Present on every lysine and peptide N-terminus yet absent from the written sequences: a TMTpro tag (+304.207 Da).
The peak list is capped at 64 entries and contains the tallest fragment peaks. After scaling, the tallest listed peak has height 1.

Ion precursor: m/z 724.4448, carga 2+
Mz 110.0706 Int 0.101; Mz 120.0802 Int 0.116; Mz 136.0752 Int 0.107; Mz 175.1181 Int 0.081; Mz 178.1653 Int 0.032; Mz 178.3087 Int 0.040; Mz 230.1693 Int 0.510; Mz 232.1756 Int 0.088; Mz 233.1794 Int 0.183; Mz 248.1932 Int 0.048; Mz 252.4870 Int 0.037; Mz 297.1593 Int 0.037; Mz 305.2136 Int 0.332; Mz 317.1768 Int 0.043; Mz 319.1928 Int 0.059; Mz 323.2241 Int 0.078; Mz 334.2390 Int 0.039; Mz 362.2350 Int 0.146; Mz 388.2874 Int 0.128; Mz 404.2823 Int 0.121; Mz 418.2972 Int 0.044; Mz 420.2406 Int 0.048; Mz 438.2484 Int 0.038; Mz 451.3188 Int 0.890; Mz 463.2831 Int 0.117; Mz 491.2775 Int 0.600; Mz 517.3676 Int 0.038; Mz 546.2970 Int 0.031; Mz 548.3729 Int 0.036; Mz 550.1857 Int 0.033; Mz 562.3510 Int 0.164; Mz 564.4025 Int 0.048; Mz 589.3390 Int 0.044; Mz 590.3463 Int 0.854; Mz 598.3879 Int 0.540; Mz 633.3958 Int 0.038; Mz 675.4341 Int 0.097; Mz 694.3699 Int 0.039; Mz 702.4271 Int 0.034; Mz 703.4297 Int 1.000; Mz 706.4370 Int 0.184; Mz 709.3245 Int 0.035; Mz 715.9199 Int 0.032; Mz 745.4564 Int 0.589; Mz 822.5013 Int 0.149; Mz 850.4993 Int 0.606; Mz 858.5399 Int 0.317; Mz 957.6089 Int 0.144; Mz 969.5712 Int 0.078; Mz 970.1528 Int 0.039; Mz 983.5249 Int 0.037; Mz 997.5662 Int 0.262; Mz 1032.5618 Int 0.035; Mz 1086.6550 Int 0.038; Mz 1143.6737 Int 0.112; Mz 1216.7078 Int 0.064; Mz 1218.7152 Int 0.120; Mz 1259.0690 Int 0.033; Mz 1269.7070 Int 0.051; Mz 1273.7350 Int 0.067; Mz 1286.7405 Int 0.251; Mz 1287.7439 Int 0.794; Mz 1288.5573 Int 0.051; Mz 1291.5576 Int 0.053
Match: GEVLFFK
Est. probability: 0.85
Also possible: GEVIFFK [0.15]
The sequence fits with Ile and with Leu.
Formula: C58[13C]14H112N10[15N]4O16
Precursor error: +1.3 ppm
Backbone bonds with an ion: 6 of 6
Measured neutral mass: 1446.875 Da
Peak identities, taking the likeliest candidate: [(120.08, "imm F"), (305.21, "tag ion"), (334.24, "a1"), (362.24, "b1"), (451.32, "y1"), (463.28, "a2"), (491.28, "b2"), (562.35, "a3"), (590.35, "b3"), (598.39, "y2"), (675.43, "a4"), (703.43, "b4"), (745.46, "y3"), (822.50, "a5"), (850.50, "b5"), (858.54, "y4"), (957.61, "y5"), (969.57, "a6"), (997.57, "b6"), (1086.66, "y6")]

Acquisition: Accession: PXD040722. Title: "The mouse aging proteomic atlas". Species of origin: Mus musculus. Experimental condition: strain: C57BL/6J; genotype: wild type; mixed in run: ages 6, 15, 24 and 30 months. The proteins were cleaved with trypsin. For these measurements the instrument was Orbitrap Fusion Lumos.